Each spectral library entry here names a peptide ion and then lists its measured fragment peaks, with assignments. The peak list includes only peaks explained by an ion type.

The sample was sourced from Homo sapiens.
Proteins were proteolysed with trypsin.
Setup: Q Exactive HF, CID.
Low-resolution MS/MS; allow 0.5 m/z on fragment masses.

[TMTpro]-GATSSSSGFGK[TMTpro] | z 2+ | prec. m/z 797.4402
m/z:362.29; intensity:17; assignment:b_1
m/z:433.33; intensity:26; assignment:b_2 or y_1-H2O
m/z:451.30; intensity:43; assignment:y_1
m/z:508.35; intensity:45; assignment:y_2
m/z:534.27; intensity:28; assignment:b_3
m/z:621.36; intensity:19; assignment:b_4
m/z:655.35; intensity:23; assignment:y_3
m/z:695.36; intensity:19; assignment:y_4-NH3
m/z:708.41; intensity:35; assignment:b_5
m/z:712.37; intensity:34; assignment:y_4
m/z:777.36; intensity:36; assignment:b_6-H2O
m/z:782.46; intensity:19; assignment:y_5-NH3
m/z:788.57; intensity:100; assignment:p-H2O(2+)
m/z:864.48; intensity:15; assignment:b_7-H2O
m/z:882.49; intensity:13; assignment:b_7
m/z:886.62; intensity:40; assignment:y_6
m/z:939.50; intensity:21; assignment:b_8
m/z:973.55; intensity:31; assignment:y_7
m/z:1060.53; intensity:35; assignment:y_8
m/z:1086.51; intensity:40; assignment:b_9
m/z:1143.53; intensity:36; assignment:b_10
m/z:1161.61; intensity:38; assignment:y_9
Chance of being right: 0.99

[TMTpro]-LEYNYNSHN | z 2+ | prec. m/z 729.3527
m/z:252.18; intensity:6; assignment:y_2-H2O
m/z:270.17; intensity:18; assignment:y_2
m/z:357.13; intensity:13; assignment:y_3
m/z:390.26; intensity:5; assignment:a_1
m/z:418.25; intensity:15; assignment:b_1
m/z:454.15; intensity:6; assignment:y_4-NH3
m/z:471.16; intensity:9; assignment:y_4
m/z:547.37; intensity:31; assignment:b_2
m/z:634.22; intensity:9; assignment:y_5
m/z:654.42; intensity:82; assignment:b_8-H2O(2+)
m/z:663.46; intensity:82; assignment:b_8(2+)
m/z:710.39; intensity:20; assignment:b_3
m/z:720.28; intensity:40; assignment:p-H2O(2+)
m/z:748.24; intensity:5; assignment:y_6
m/z:824.39; intensity:41; assignment:b_4
m/z:825.49; intensity:5; assignment:b_4 iso1
m/z:911.37; intensity:16; assignment:y_7
m/z:987.46; intensity:48; assignment:b_5
m/z:988.52; intensity:7; assignment:b_5 iso1
m/z:1040.35; intensity:12; assignment:y_8
m/z:1073.52; intensity:6; assignment:a_6
m/z:1101.51; intensity:71; assignment:b_6
m/z:1102.55; intensity:20; assignment:b_6 iso1
m/z:1170.53; intensity:32; assignment:b_7-H2O
m/z:1188.56; intensity:100; assignment:b_7
m/z:1189.54; intensity:23; assignment:b_7 iso1
m/z:1297.58; intensity:18; assignment:a_8
Chance of being right: 0.99

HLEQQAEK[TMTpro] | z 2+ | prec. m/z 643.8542
m/z:223.17; intensity:11; assignment:a_2
m/z:251.16; intensity:52; assignment:b_2
m/z:362.13; intensity:43; assignment:b_3-H2O
m/z:380.21; intensity:13; assignment:b_3
m/z:445.37; intensity:7; assignment:y_5-H2O(2+)
m/z:451.35; intensity:63; assignment:y_1
m/z:452.32; intensity:8; assignment:y_1 iso1
m/z:508.22; intensity:17; assignment:b_4
m/z:580.34; intensity:55; assignment:y_2
m/z:634.96; intensity:100; assignment:p-H2O(2+)
m/z:651.30; intensity:26; assignment:y_3
m/z:690.18; intensity:6; assignment:b_6-NH3
m/z:707.34; intensity:27; assignment:b_6
m/z:762.36; intensity:9; assignment:y_4-NH3
m/z:779.49; intensity:31; assignment:y_4
m/z:836.33; intensity:25; assignment:b_7
m/z:837.31; intensity:11; assignment:b_7 iso1
m/z:907.47; intensity:40; assignment:y_5
m/z:908.48; intensity:10; assignment:y_5 iso1
m/z:1036.53; intensity:96; assignment:y_6
m/z:1037.53; intensity:20; assignment:y_6 iso1
m/z:1132.55; intensity:26; assignment:y_7-NH3
m/z:1149.57; intensity:6; assignment:y_7
Chance of being right: 0.99

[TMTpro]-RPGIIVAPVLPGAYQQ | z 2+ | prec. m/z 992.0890
m/z:420.18; intensity:4; assignment:y_3-H2O
m/z:438.17; intensity:3; assignment:y_3
m/z:461.30; intensity:6; assignment:b_1
m/z:646.29; intensity:5; assignment:y_6-NH3
m/z:661.09; intensity:12; assignment:b_10(2+)
m/z:663.29; intensity:59; assignment:y_6
m/z:664.26; intensity:12; assignment:y_6 iso1
m/z:728.43; intensity:4; assignment:b_4
m/z:773.66; intensity:12; assignment:b_13(2+)
m/z:776.40; intensity:18; assignment:y_7
m/z:777.39; intensity:4; assignment:y_7 iso1
m/z:841.46; intensity:7; assignment:b_5
m/z:855.19; intensity:13; assignment:b_14(2+)
m/z:912.61; intensity:3; assignment:a_6
m/z:919.20; intensity:42; assignment:b_15(2+)
m/z:940.66; intensity:17; assignment:b_6
m/z:941.60; intensity:5; assignment:b_6 iso1
m/z:972.52; intensity:20; assignment:y_9
m/z:973.48; intensity:5; assignment:y_9 iso1
m/z:1011.65; intensity:32; assignment:b_7
m/z:1012.62; intensity:10; assignment:b_7 iso1
m/z:1043.55; intensity:8; assignment:y_10
m/z:1179.78; intensity:4; assignment:a_9
m/z:1207.72; intensity:22; assignment:b_9
m/z:1208.71; intensity:7; assignment:b_9 iso1
m/z:1292.86; intensity:11; assignment:a_10
m/z:1320.85; intensity:100; assignment:b_10
m/z:1321.86; intensity:34; assignment:b_10 iso1
m/z:1408.81; intensity:4; assignment:y_14-NH3
m/z:1522.82; intensity:5; assignment:y_15
m/z:1545.94; intensity:5; assignment:b_13
m/z:1546.93; intensity:3; assignment:b_13 iso1
m/z:1709.05; intensity:6; assignment:b_14
m/z:1710.08; intensity:3; assignment:b_14 iso1
Chance of being right: 0.99